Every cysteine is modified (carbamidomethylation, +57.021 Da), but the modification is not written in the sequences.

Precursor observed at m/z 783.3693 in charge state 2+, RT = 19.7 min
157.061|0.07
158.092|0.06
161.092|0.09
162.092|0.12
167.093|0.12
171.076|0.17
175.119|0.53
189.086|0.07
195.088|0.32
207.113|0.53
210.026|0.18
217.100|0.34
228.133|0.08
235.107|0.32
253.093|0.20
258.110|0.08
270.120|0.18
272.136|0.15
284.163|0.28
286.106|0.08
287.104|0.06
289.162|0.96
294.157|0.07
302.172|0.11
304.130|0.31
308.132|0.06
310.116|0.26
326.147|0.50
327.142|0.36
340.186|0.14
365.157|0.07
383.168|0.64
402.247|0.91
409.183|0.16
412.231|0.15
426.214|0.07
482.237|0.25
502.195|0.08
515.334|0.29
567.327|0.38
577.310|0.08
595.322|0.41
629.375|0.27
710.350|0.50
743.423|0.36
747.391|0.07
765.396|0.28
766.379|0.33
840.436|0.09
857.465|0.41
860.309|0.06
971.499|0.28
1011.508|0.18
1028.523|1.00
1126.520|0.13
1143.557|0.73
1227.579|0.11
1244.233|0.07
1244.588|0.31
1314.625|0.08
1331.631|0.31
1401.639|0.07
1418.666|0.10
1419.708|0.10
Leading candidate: FSSTDGNNNNIINR 99%
Modifications: none
Formula: C63H100N22O25
Matched intensity: 57%
Backbone bonds with an ion: 13 of 13
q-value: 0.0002
Neutral mass: 1564.724 Da
Residues the ladder does not order: none
Annotation:
175.119	y1
289.162	y2
402.247	y3
515.334	y4
629.375	y5
743.423	y6
857.465	y7
971.499	y8
1028.523	y9
1143.557	y10
1244.588	y11
1331.631	y12
1418.666	y13
235.107	b2
158.092	y1-NH3
272.136	y2-NH3
840.436	y7-NH3
1011.508	y9-NH3
1126.520	y10-NH3
1227.579	y11-NH3
1314.625	y12-NH3
1401.639	y13-NH3
217.100	b2-H2O
304.130	b3-H2O
207.113	a2
161.092	internal ST-CO
171.076	internal ST-H2O
189.086	internal ST
228.133	internal NI

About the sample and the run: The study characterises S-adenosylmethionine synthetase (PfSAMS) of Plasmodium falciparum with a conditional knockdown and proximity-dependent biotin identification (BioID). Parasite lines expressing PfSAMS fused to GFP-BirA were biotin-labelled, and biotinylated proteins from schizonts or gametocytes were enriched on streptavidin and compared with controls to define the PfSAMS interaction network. Experimental condition: organism: Plasmodium falciparum; strain: NF54; extract: streptavidin pull-down of biotinylated proteins; method: nanoLC-MS/MS Orbitrap Exploris 480 DDA positive mode. The digest was prepared with trypsin. Fragmentation technique: HCD.